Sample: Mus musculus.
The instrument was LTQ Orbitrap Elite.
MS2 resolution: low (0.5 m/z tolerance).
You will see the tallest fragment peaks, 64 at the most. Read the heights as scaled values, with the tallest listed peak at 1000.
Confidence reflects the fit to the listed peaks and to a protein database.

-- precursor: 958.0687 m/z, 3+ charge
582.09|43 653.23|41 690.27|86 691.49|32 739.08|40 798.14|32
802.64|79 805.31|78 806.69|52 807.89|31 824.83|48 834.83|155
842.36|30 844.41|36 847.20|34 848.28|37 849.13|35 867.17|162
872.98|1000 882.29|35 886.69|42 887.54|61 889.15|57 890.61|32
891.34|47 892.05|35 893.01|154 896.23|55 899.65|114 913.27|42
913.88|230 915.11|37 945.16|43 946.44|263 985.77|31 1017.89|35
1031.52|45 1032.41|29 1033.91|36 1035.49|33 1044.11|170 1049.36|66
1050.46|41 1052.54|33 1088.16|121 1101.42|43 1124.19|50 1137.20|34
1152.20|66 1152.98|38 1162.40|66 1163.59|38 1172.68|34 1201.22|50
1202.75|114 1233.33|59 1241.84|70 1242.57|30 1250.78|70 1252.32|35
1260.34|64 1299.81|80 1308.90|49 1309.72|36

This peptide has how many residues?
Residue count: 28.

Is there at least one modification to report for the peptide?
Yes, the following: phosphorylation on S9.

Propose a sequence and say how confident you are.
GTPDTGAAS(ph)EEKGDTAAALEDDNEGDKK, 0.98

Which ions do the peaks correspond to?
690.27 y6, 805.31 y7, 806.69 b18-H3PO4++, 824.83 y16++, 834.83 y24+++, 872.98 y25+++ or y26-H3PO4+++, 899.65 y26-H2O+++ or y26-NH3+++, 1017.89 y19++, 1049.36 y9, 1050.46 y9 M+1, 1088.16 y21-H3PO4++, 1101.42 y20++, 1162.40 y10, 1163.59 y10 M+1, 1202.75 y24-H3PO4++, 1299.81 b26++ or y25-H2O++

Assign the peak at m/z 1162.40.
m/z 1162.40 is assigned as y10, that is, the last 10 residues (LEDDNEGDKK), charge 1+.

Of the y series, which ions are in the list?
y6, y7, y9, y10, y16, y19, y20 and y24.

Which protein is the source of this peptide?
Eukaryotic translation initiation factor 5B (Eif5b, Q05D44), residues 286 to 313.